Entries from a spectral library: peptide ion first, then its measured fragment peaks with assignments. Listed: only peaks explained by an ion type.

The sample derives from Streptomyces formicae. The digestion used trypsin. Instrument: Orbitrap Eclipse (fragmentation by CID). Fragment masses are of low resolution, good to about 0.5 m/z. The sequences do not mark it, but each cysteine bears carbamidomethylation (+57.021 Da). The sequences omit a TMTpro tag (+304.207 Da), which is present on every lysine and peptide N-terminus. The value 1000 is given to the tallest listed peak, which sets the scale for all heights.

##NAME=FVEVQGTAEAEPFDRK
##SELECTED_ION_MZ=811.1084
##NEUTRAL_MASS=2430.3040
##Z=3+
1136.6: 1000 = b8;
483.7: 601 = y5++;
990.5: 385 = y15++;
1465.7: 348 = b11;
583.9: 324 = y7++;
680.4: 318 = b3;
304.2: 311 = y2++;
966.6: 311 = y5;
452.3: 282 = b1;
1265.7: 230 = b9;
779.5: 223 = b4;
1466.7: 188 = b11 isotope;
876.4: 186 = y13++;
940.9: 176 = y14++;
1824.9: 157 = b14;
1295.7: 149 = y8;
762.9: 144 = y11++;
551.5: 144 = b2;
451.3: 140 = y1;
1166.7: 135 = y7;
907.5: 132 = b5;
1095.6: 101 = y6;
967.6: 95 = y5 isotope;
1266.7: 90 = b9 isotope;
1825.9: 85 = b14 isotope;
1118.6: 68 = b8-H2O;
1524.9: 64 = y11;
607.5: 64 = y2;
1065.6: 53 = b7;
1366.7: 52 = y9;
908.6: 50 = b5 isotope;
424.3: 48 = a1;
633.3: 47 = b9++;
751.4: 47 = a4;
453.2: 46 = b1 isotope;
780.5: 45 = b4 isotope;
827.0: 45 = y12++;
548.4: 43 = y6++;
964.6: 42 = b6;
1447.7: 42 = b11-H2O
END
Match probability: 0.99